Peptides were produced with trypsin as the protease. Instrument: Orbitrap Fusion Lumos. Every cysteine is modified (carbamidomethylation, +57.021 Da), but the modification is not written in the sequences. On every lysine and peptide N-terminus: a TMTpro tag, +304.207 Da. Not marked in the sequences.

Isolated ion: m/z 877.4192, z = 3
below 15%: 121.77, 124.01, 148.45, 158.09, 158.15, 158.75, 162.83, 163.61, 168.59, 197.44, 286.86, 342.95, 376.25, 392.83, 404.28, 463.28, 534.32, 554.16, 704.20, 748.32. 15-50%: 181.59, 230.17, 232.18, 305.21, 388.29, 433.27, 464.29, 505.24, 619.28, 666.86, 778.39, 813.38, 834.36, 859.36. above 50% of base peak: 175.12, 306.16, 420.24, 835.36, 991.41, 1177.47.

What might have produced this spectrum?
QTEDKQDADDQENGSGER
Posterior probability: 99%

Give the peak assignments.
- y1-NH3, 158.09
- y1, 175.12
- whole tag, 305.21
- b1, 433.27
- y5, 505.24
- b2, 534.32
- y6, 619.28
- y7, 748.32
- b4, 778.39
- y8-NH3, 859.36
- y9, 991.41
- y11, 1177.47

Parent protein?
Guanine nucleotide-binding protein-like 3 (Gnl3, Q8CI11), residues 471 to 488.

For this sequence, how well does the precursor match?
m/z (calc) = 877.4189; error = +0.3 ppm.

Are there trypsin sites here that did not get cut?
1; cleavage was missed after K5.